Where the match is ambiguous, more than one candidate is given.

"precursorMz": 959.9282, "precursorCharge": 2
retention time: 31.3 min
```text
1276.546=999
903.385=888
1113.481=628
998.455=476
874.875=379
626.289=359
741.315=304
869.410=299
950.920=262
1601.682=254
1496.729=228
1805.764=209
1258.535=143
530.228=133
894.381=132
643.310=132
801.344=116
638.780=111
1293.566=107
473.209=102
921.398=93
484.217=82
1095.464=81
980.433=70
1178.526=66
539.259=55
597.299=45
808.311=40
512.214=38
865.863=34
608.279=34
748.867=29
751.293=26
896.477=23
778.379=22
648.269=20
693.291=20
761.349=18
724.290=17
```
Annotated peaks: y4 539.259, y5 626.289, y6 741.315, y7 869.410, y8 998.455, y9 1113.481, y10 1276.546, y10++ 638.780, y13 1601.682, y13++ 801.344, y14++ 874.875, y15 1805.764, y15++ 903.385, b6 643.310, b8 921.398, b11 1293.566, y5-H2O 608.279, y6-NH3 724.290, y9-H2O 1095.464, y10-H2O 1258.535, y14-H2O++ 865.863, y15-H2O++ 894.381, p-H2O++ 950.920
Potential peptides:
- IGFD(-h2o)LDYDEKDSSYNR - 0.40
- IGFDLD(-h2o)YDEKDSSYNR - 0.40
These differ only in where the modification sits.
Neutral mass: 1917.842 Da

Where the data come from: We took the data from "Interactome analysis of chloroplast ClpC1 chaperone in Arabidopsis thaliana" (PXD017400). The sample material stems from Arabidopsis thaliana. Sample conditions: material: rosette leaf, StrepTactin affinity eluate. The peptides come from proteins digested with trypsin. For these measurements the instrument was Q Exactive.